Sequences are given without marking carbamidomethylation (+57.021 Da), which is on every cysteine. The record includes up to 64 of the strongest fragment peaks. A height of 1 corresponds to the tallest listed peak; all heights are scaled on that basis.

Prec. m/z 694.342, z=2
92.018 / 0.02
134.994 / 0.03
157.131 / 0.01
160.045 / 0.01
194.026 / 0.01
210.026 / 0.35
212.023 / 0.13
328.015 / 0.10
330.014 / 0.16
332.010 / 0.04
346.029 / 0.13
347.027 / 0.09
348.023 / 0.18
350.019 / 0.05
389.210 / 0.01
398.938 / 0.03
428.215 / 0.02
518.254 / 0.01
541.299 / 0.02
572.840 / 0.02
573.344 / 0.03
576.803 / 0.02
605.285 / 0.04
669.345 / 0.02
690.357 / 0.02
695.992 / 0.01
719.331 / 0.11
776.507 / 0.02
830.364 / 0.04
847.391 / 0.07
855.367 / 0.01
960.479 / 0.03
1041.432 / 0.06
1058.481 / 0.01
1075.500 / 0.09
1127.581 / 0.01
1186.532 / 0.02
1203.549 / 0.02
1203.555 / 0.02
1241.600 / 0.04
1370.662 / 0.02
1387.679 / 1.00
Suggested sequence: ALQDLQNSEKGGQ, tentative, 50% or AIQDLQNSEKGGQ, tentative, 50%
The I/L forms fit the peaks equally well.
Precursor neutral mass: 1386.669 Da
Interpreted peaks (top candidate):
92.018 / 0.02 = ?
134.994 / 0.03 = ?
157.131 / 0.01 = a2
160.045 / 0.01 = ?
194.026 / 0.01 = ?
210.026 / 0.35 = ?
212.023 / 0.13 = ?
328.015 / 0.10 = ?
330.014 / 0.16 = ?
332.010 / 0.04 = ?
346.029 / 0.13 = ?
347.027 / 0.09 = ?
348.023 / 0.18 = ?
350.019 / 0.05 = ?
389.210 / 0.01 = y4
398.938 / 0.03 = ?
428.215 / 0.02 = b4
518.254 / 0.01 = y5
541.299 / 0.02 = b5
572.840 / 0.02 = ?
573.344 / 0.03 = ?
576.803 / 0.02 = ?
605.285 / 0.04 = y6
669.345 / 0.02 = b6
690.357 / 0.02 = ?
695.992 / 0.01 = ?
719.331 / 0.11 = y7
776.507 / 0.02 = ?
830.364 / 0.04 = y8-NH3
847.391 / 0.07 = y8
855.367 / 0.01 = ?
960.479 / 0.03 = y9
1041.432 / 0.06 = ?
1058.481 / 0.01 = y10-NH3
1075.500 / 0.09 = y10
1127.581 / 0.01 = b10
1186.532 / 0.02 = y11-NH3
1203.549 / 0.02 = ?
1203.555 / 0.02 = y11
1241.600 / 0.04 = b12
1370.662 / 0.02 = ?
1387.679 / 1.00 = precursor

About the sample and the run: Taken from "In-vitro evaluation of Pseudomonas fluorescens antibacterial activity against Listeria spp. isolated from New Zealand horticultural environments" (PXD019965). Taxonomy: Pseudomonas fluorescens. The sample: material: cells; medium: BHI broth; time: 24 h growth; extract: whole-cell lysate, tryptic digest. Enzyme used for proteolysis: trypsin. Instrument of acquisition: TripleTOF 6600.